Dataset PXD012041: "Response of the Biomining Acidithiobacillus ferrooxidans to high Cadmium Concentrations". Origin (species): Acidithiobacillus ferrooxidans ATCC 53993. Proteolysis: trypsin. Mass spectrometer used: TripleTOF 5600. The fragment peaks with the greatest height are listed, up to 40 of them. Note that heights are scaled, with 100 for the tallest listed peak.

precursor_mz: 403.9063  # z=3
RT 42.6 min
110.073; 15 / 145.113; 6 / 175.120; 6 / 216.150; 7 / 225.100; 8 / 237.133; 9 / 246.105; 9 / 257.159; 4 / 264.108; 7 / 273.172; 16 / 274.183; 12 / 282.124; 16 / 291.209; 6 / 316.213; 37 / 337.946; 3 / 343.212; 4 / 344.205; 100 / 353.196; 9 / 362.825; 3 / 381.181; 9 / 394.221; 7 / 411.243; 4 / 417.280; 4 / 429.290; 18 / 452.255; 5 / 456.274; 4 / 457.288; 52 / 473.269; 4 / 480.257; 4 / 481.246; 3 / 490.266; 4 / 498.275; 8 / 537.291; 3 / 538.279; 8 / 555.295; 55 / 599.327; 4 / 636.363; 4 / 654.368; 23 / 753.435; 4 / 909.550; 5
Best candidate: [iTRAQ4plex]-AGAIVVGSHVR - very strong
Formula: C50[13C]3H92N17[15N]O14
Precursor mass error: -11.6 ppm
Matched intensity: 74%
Taxon: Acidithiobacillus ferrooxidans
Residues whose order the peaks leave open: none
Peak assignments:
110.073; 15 <imm(H)> / 145.113; 6 <unknown> / 175.120; 6 <y1> / 216.150; 7 <b1> / 225.100; 8 <unknown> / 237.133; 9 <HV internal> / 246.105; 9 <unknown> / 257.159; 4 <y2-NH3> / 264.108; 7 <unknown> / 273.172; 16 <b2> / 274.183; 12 <y2> / 282.124; 16 <unknown> / 291.209; 6 <unknown> / 316.213; 37 <a3> / 337.946; 3 <unknown> / 343.212; 4 <unknown> / 344.205; 100 <b3> / 353.196; 9 <unknown> / 362.825; 3 <unknown> / 381.181; 9 <unknown> / 394.221; 7 <y3-NH3> / 411.243; 4 <y3> / 417.280; 4 <unknown> / 429.290; 18 <unknown> / 452.255; 5 <unknown> / 456.274; 4 <unknown> / 457.288; 52 <b4> / 473.269; 4 <unknown> / 480.257; 4 <unknown> / 481.246; 3 <y4-NH3> / 490.266; 4 <unknown> / 498.275; 8 <y4> / 537.291; 3 <y5-H2O> / 538.279; 8 <y5-NH3> / 555.295; 55 <y5> / 599.327; 4 <unknown> / 636.363; 4 <y6-H2O> / 654.368; 23 <y6> / 753.435; 4 <y7> / 909.550; 5 <unknown>